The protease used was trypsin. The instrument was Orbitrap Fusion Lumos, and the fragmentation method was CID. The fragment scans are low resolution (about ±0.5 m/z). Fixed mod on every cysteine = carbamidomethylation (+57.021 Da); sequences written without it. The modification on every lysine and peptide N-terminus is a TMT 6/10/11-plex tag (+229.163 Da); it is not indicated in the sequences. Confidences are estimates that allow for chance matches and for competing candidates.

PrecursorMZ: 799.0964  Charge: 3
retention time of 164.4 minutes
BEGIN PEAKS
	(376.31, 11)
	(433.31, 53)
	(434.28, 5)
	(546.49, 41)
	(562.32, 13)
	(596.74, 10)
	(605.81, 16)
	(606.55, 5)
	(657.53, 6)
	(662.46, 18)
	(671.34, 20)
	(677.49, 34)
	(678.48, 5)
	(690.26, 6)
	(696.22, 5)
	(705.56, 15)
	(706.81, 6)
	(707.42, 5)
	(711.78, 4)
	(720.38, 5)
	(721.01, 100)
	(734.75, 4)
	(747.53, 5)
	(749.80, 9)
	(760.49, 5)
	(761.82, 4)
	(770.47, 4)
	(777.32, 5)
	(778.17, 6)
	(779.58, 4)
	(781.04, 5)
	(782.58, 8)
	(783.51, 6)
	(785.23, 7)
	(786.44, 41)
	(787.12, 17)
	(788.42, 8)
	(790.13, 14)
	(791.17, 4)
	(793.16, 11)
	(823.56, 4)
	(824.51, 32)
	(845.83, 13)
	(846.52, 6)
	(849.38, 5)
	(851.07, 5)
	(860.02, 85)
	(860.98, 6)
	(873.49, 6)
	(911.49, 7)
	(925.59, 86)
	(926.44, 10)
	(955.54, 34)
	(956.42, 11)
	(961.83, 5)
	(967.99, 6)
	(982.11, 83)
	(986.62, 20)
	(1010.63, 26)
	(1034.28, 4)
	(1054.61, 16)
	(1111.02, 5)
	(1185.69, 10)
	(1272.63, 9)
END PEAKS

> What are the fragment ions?
376.31: y1 +K; 433.31: y2 +G; 546.49: y3 +L; 677.49: y4 +M; 824.51: y5 +F; 955.54: y6 +M; 1054.61: y7 +V; 1185.69: y8 +M; 1272.63: y9 +S; 705.56: y10 2+ +H; 1034.28: y16 2+; 760.49: b5; 873.49: b6 +L; 986.62: b7 +L; 562.32: b8 2+ +H; 605.81: b9 2+ +S; 671.34: b10 2+ +M; 721.01: b11 2+ +V; 786.44: b12 2+ +M; 860.02: b13 2+ +F; 925.59: b14 2+ +M; 982.11: b15 2+ +L; 1010.63: b16 2+ +G; 662.46: b10-H2O 2+; 793.16: precursor-H2O 3+; 434.28: y2 13C; 678.48: y4 13C; 956.42: y6 13C

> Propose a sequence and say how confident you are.
1. VAACELLHSMVMFMLGK (confidence 99%)

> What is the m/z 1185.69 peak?
mz=1185.69; ion=y8; description=the last 8 residues (MVMFMLGK), charge 1+